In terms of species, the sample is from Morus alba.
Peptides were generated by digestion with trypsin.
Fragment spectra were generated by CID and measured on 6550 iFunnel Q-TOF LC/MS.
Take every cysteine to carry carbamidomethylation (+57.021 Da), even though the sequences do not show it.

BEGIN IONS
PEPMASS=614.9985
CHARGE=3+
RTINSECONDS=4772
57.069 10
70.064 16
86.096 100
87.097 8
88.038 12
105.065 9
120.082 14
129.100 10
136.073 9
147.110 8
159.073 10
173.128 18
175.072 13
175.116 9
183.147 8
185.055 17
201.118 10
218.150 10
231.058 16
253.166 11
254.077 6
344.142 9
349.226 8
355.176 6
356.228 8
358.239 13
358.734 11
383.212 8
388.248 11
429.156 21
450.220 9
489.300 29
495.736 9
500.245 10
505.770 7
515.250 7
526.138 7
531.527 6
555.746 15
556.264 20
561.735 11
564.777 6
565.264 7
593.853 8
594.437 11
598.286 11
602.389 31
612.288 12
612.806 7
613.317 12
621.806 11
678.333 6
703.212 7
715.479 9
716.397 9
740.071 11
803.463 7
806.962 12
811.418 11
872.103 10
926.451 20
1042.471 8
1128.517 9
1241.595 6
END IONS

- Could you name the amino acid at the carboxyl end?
  Residue: lysine (K).

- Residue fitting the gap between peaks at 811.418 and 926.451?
  That is a gap of 115.033, so it matches aspartate (D) (residue mass 115.027).

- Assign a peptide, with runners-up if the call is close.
  DDLRLPTDDSLLTQIK 0.99

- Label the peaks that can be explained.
  86.096 = L/I immonium, 602.389 = y(5), 489.300 = y(4), 429.156 = int(PTDD), 926.451 = b(8), 70.064 = P immonium, 231.058 = b(2), 555.746 = b(10)-H2O(2+), 358.239 = y(6)(2+), 88.038 = a(1), 806.962 = y(14)(2+), 613.317 = b(5), 612.288 = b(11)-H2O(2+), 811.418 = b(7), 388.248 = y(3), 129.100 = y(1)-H2O, 500.245 = b(4), 344.142 = b(3), 715.479 = y(6), 1128.517 = b(10), 147.110 = y(1), 349.226 = y(6)-H2O(2+), 1241.595 = b(11)